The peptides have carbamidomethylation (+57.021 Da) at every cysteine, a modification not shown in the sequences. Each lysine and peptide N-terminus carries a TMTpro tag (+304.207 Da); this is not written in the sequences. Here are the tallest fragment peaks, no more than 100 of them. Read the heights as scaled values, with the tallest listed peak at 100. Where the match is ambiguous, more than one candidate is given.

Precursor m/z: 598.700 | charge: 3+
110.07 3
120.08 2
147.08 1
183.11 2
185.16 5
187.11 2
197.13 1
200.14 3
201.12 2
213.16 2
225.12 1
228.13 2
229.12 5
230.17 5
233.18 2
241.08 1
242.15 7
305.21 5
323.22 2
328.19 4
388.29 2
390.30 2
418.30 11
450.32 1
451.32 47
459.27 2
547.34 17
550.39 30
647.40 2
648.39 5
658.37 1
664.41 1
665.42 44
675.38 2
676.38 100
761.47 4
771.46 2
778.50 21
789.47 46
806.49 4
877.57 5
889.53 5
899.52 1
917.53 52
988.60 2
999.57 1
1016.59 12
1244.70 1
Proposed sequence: LEELQVIDVK
Chance of being right: 99%
Modified residues: only the fixed ones | Elemental formula: C69[13C]14H142N14[15N]4O24 | Calculated monoisotopic mass: 1793.0795 Da | Share of listed intensity explained: 93% | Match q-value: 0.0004 | Protein: DNA damage-binding protein 1 (DDB1, A0A9F2RAW5) | Species: Python bivittatus | Measured neutral mass: 1793.078 Da | Order not shown by the fragments: none
Assigned peaks: VI-28 internal (185.16) | QV-28 internal (200.14) | ID-28 internal (201.12) | VI internal (213.16) | QV internal (228.13) | ID internal (229.12) | LQ internal (242.15) | whole tag (305.21) | VID internal (328.19) | a1 (390.30) | b1 (418.30) | y1 (451.32) | b2 (547.34) | y2 (550.39) | y3-18 (647.40) | a3 (648.39) | b3-18 (658.37) | y3 (665.42) | b3 (676.38) | y4-17 (761.47) | b4-18 (771.46) | y4 (778.50) | b4 (789.47) | y5 (877.57) | a5 (889.53) | b5-18 (899.52) | b5 (917.53) | y6-17 (988.60) | b6-17 (999.57) | b6 (1016.59) | b8 (1244.70)

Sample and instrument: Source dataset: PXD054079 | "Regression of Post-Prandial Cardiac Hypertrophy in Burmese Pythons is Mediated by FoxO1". The material is from Python bivittatus. Sample details: material: heart ventricle tissue; mixed: pooled feeding timepoints (TMT multiplex). Proteolysis: trypsin. Measurements were performed with Q Exactive HF-X as the instrument. Processing: isotope clusters collapsed and converted to charge 1; other peaks left as measured.